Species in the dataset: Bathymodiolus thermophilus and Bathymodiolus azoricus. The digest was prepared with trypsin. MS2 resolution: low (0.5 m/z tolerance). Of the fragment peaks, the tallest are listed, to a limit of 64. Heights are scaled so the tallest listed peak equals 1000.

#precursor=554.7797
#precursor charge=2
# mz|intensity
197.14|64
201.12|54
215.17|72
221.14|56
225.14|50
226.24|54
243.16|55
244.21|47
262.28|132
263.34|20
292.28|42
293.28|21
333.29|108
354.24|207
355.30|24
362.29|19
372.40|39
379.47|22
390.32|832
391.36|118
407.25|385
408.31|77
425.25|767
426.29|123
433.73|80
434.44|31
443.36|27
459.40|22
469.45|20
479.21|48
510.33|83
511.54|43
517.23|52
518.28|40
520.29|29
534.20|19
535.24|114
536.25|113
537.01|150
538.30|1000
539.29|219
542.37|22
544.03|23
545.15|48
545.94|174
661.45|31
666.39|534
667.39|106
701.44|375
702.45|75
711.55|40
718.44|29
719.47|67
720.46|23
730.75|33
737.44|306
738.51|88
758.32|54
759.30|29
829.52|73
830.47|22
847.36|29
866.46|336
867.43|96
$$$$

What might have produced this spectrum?
EIEALYGADK, high

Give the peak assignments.
b(5)-H2O = 538.30, y(4) = 390.32, b(4)-H2O = 425.25, y(6) = 666.39, b(6)-H2O = 701.44, y(8) = 866.46, y(7) = 737.44, b(5)-H2O 13C = 539.29, b(3)-H2O = 354.24, p-H2O++ = 545.94, y(2) = 262.28, b(4)-H2O 13C = 426.29, y(4) 13C = 391.36, y(5)-H2O = 535.24, y(3) = 333.29, y(6) 13C = 667.39, y(8) 13C = 867.43, y(7) 13C = 738.51, y(8)++ = 433.73, b(6)-H2O 13C = 702.45, b(8)-H2O = 829.52, a(2) = 215.17, b(2) = 243.16, b(2)-H2O = 225.14, b(4) = 443.36, b(3)-H2O 13C = 355.30, b(8)-H2O 13C = 830.47

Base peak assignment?
m/z 538.30 represents b(5)-H2O, namely the first 5 residues (EIEAL), charge 1+ after loss of water.

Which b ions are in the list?
b2 and b4.